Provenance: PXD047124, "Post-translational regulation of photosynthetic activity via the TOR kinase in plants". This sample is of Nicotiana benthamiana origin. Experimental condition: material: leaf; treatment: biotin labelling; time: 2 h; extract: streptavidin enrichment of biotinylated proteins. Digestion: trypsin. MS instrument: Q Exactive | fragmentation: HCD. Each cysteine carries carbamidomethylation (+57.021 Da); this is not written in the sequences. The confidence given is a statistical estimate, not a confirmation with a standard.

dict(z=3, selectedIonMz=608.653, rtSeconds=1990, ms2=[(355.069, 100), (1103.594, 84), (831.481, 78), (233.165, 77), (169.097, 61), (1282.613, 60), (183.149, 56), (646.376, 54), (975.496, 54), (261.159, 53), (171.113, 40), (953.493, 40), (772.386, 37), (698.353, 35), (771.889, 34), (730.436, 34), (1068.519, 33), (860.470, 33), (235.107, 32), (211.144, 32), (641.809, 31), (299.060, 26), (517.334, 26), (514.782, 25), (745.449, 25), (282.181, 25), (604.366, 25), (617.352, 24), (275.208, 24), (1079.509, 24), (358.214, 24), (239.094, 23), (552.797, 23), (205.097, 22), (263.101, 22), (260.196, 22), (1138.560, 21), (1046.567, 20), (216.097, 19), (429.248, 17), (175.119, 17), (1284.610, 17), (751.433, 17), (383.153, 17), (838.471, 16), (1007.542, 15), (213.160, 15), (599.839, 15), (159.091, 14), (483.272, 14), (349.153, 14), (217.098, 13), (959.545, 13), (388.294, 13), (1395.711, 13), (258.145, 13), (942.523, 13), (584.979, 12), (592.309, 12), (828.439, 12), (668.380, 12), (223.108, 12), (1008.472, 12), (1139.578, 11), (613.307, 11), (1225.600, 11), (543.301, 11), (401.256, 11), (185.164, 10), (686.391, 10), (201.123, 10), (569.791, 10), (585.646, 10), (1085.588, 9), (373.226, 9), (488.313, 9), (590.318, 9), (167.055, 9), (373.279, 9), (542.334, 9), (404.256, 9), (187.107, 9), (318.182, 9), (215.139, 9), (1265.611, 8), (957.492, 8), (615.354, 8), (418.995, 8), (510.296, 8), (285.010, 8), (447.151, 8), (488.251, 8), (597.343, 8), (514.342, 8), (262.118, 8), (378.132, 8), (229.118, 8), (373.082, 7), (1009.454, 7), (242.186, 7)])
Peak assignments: y2 +KK (275.208), y3 +I (388.294), y4 +E (517.334), y5 +E (646.376), y6 +V (745.449), y6++ (373.226), y7 +D (860.470), y8 +D (975.496), y8++ (488.251), y9 +Y (1138.560), y9++ (569.791), y10 +S (1225.600), y10++ (613.307), y11 +G (1282.613), y11++ (641.809), y12 +L (1395.711), y12++ (698.353), y13++ +F (771.889), y14++ +I (828.439), b2 +AP (169.097), b3 +I (282.181), b4 +F (429.248), b5 +L (542.334), b7 +GS (686.391), b10 +YDD (1079.509), y8-H2O (957.492), y11-NH3 (1265.611), b7-H2O (668.380), a4 (401.256), a5 (514.342), int(LGS) (258.145), int(FLG) (318.182), int(PIF) (358.214), int(PIFLGS) (615.354), y13++ M+1 (772.386)
Call: APIFLGSYDDVEEIKK
Certainty: high, 99%
Elemental formula: C84H130N18O27
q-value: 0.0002
Stretches of unproven order: A1-P2
Looks chimeric with: FDDSFSLGSIK [z=2] - y2 (260.196), b2 (263.101), b3 (378.132), y6 (604.366), y7 (751.433), y8 (838.471), y9 (953.493), y10 (1068.519)